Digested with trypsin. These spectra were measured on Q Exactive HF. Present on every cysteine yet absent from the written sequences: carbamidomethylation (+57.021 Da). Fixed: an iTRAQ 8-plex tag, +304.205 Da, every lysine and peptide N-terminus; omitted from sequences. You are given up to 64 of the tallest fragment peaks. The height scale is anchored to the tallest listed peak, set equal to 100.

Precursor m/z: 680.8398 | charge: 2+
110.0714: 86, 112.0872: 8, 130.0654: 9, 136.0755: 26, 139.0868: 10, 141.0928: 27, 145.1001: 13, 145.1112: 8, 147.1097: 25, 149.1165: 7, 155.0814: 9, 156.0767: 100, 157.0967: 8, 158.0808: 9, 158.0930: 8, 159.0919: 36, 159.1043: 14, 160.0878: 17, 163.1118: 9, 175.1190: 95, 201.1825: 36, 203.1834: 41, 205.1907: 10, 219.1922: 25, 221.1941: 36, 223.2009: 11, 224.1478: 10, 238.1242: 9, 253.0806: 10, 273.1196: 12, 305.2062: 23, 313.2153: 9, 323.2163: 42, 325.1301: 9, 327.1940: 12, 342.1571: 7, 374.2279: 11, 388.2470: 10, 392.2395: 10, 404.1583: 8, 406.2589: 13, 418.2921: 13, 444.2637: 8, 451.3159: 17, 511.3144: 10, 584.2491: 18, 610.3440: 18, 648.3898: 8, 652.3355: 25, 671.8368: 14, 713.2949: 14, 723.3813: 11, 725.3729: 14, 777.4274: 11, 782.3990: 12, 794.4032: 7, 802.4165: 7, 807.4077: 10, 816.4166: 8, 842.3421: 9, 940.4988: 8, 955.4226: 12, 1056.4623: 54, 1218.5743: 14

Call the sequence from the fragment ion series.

The 2+ precursor at m/z 680.8398 corresponds to a neutral mass of 1359.665 Da.

y ladder (C-terminus first), start = water + proton (19.018):
y1 175.1190: +156.1012 = R
y ion 584.2491: +409.1301 = unidentified residues
y ion 713.2949: +129.0458 = E
y ion 842.3421: +129.0472 = E
y ion 955.4226: +113.0805 = L/I
How far from the last y ion to MH+? 405.25 = T with the terminal +304.21

b series, N-terminal end first, starting from the mass of a proton (1.007):
b1 406.2589: +405.2516 = T with the terminal +304.21
b3 648.3898: +242.1309 = possibly E + L/I
b4 777.4274: +129.0376 = E
b5 940.4988: +163.0714 = Y
Remainder from the last b ion to MH+ minus water: 402.16 = unidentified residues

Across the two ladders, b 940.4988 to the complement of y 175.1190: 246.06 = possibly D + M

So far the sequence reads TLEEY<246.06>R, with masses in place of the unread parts. Any L could be I.

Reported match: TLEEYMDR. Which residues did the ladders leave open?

MD accounts for the 246.06 gap (calc. 246.067).
The peptide's calculated mass is 1359.665 Da.

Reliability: confident
Explained peaks:
mz,ion
175.1190,y1
584.2491,y4
713.2949,y5
842.3421,y6
955.4226,y7
406.2589,b1
648.3898,b3
777.4274,b4
940.4988,b5
158.0930,y1-NH3
273.1196,y2-NH3
404.1583,y3-NH3
671.8368,prec-H2O²⁺
112.0872,immonium R-NH3
136.0755,immonium Y